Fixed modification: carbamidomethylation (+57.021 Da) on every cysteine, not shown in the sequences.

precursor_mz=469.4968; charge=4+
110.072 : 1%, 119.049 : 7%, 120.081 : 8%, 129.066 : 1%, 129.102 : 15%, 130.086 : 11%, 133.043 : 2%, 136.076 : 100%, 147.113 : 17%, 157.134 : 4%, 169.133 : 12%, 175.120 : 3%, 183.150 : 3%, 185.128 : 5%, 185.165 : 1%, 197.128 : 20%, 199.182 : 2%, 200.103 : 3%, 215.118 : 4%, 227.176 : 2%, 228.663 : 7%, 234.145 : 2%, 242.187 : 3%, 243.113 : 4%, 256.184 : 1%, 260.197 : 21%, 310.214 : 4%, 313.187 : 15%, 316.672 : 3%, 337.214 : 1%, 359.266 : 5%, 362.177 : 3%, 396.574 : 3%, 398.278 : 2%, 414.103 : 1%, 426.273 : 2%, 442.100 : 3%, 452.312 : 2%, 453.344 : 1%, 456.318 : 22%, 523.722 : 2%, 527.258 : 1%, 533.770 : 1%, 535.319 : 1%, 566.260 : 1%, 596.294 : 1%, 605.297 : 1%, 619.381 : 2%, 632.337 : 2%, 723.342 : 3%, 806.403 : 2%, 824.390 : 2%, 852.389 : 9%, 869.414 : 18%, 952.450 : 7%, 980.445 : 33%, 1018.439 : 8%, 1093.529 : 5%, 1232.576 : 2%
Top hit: IAQLICEQIYYPVLK, carrying an aluminium ion in place of three protons (+23.958 Da) at an undetermined site (prob. 90%)
Source protein: Deoxyuridine 5'-triphosphate nucleotidohydrolase (LOC118278241, A0A9R0ESG6)
Species: Spodoptera frugiperda
Neutral mass: 1873.958 Da
Explained peaks: 147.113 = y1, 260.197 = y2, 359.266 = y3, 456.318 = y4, 228.663 = y4^2+, 619.381 = y5, 185.128 = b2, 313.187 = b3, 426.273 = b4, 852.389 = b7, 980.445 = b8, 1093.529 = b9, 129.102 = y1-H2O, 130.086 = y1-NH3, 242.187 = y2-H2O, 157.134 = a2, 398.278 = a4, 824.390 = a7, 952.450 = a8, 169.133 = int(PV-CO), 197.128 = int(PV), 199.182 = int(LI-CO), 200.103 = int(AQ), 227.176 = int(LI), 310.214 = int(PVL), 442.100 = int(CE(al)Q), 133.043 = Imm-C(cam), 136.076 = Imm-Y

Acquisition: Organisms in this study: Spodoptera frugiperda and Trichoplusia ni. Sample conditions: strain: Sf21; material: cells; extract: tryptic peptides, high pH reversed-phase prefractionated; method: MaxQuant Andromeda peak list, HCD FTMS. Digestion was done with trypsin. Where isotope peaks gave a fragment's charge, it was converted to its singly charged m/z.